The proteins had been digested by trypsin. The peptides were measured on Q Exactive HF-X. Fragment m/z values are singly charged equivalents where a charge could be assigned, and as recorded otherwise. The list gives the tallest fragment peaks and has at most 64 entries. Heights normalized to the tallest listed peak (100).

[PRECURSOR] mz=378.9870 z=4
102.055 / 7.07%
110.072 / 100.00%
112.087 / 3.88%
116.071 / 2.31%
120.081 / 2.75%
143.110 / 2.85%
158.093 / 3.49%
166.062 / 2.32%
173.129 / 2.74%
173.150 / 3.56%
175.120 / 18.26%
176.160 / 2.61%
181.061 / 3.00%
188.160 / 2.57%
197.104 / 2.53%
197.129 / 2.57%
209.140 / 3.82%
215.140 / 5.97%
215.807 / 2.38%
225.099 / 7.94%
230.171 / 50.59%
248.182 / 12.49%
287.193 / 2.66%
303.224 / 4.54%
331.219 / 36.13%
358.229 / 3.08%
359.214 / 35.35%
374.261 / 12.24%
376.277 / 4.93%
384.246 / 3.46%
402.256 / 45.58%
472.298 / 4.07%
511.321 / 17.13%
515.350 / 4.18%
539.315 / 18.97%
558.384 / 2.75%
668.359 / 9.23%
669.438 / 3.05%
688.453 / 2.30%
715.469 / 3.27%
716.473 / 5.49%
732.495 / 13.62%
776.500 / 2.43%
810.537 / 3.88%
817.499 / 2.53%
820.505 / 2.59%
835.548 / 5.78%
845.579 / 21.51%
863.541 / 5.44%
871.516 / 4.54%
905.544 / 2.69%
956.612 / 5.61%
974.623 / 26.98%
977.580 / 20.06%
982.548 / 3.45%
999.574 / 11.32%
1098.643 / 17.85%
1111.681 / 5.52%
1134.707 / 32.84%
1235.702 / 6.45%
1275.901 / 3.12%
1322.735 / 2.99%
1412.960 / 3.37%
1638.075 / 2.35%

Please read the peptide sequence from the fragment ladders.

A neutral mass of 1511.919 Da follows from the precursor at m/z 378.9870 with charge 4+.

The y series is read from the C-terminus and starts from water plus a proton (19.018):
y1 175.120: +156.102 = R
y 732.495: +557.375 = a gap that this step does not resolve
y 845.579: +113.084 = L/I
y 974.623: +129.044 = E
y 1111.681: +137.058 = H
MH+ exceeds the last y ion by 401.25, corresponding to perhaps A + T, after taking off the terminal +229.16 (order unknown)

b series (read from the N-terminus; start 1.007, a proton):
b1 331.219: +330.212 = T with the terminal +229.16
b2 402.256: +71.037 = A
b3 539.315: +137.059 = H
b4 668.359: +129.044 = E

From these steps alone: [+229.1629]-TAHEL[557.375]R. L is written for L/I.

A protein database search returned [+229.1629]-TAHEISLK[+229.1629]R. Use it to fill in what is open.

557.375 Da is SLK[+229.1629], whose residues add up to 557.374.
The whole peptide comes to 1511.919 Da, against 1511.919 measured.

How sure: 0.99
Peak annotations:
Imm-E 102.055
Imm-H 110.072
Imm-R-NH3 112.087
y1-NH3 158.093
y1 175.120
tag ion 230.171
a1 303.224
b1 331.219
a2 374.261
b2-H2O 384.246
b2 402.256
a3 511.321
y2-NH3 515.350
b3 539.315
internal SLK[+229.1629] 558.384
b4 668.359
y4-NH3 715.469
y4 732.495
y5 845.579
y6-H2O 956.612
y6 974.623
y7 1111.681